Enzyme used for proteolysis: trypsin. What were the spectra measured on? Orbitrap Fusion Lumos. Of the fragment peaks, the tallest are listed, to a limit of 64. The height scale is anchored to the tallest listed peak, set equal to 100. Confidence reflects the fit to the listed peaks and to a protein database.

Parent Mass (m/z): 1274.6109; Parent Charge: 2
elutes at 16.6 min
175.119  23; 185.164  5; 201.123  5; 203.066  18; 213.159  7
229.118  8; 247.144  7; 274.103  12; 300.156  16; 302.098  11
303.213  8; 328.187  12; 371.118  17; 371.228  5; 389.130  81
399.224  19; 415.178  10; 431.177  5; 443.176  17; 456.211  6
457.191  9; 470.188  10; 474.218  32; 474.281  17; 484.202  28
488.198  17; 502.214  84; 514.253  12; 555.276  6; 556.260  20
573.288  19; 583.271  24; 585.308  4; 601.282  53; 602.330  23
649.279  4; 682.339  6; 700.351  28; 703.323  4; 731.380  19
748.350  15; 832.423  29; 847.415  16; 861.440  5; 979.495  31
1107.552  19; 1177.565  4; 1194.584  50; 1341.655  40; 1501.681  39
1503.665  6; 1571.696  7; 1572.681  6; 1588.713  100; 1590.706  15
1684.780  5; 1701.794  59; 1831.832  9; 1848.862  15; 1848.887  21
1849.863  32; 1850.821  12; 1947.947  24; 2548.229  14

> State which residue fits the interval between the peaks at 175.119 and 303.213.
The difference is 128.094, which corresponds to lysine (K), residue mass 128.095.

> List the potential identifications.
SDADLVVFLSC(cam)FSQFTEQGNKR - secure

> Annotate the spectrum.
1588.713 y13, 502.214 b5, 389.130 b4, 1701.794 y14, 601.282 b6, 1194.584 y10, 1341.655 y11, 1501.681 y12, 1849.863 y15 M+1, 474.218 a5, 979.495 y8, 832.423 y7, 484.202 b5-H2O, 700.351 b7, 583.271 b6-H2O, 1947.947 y16, 175.119 y1, 602.330 y5, 573.288 a6, 1107.552 y9, 399.224 internal ADLV, 731.380 y6, 203.066 b2, 474.281 y4, 371.118 b4-H2O, 847.415 b8, 300.156 internal ADL, 1848.862 y15, 328.187 internal DLV, 274.103 b3, 302.098 internal DAD, 1831.832 y15-NH3, 229.118 internal DL, 303.213 y2, 1571.696 y13-NH3, 213.159 internal LV, 247.144 internal VF, 682.339 b7-H2O, 201.123 internal LS, 1684.780 y14-NH3, 185.164 internal LV-CO, 585.308 y5-NH3, 1177.565 y10-NH3

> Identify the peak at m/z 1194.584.
Peak at m/z 1194.584, assigned y10: the last 10 residues (SQFTEQGNKR), charge 1+.

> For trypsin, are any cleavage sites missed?
The peptide has 1, after K21.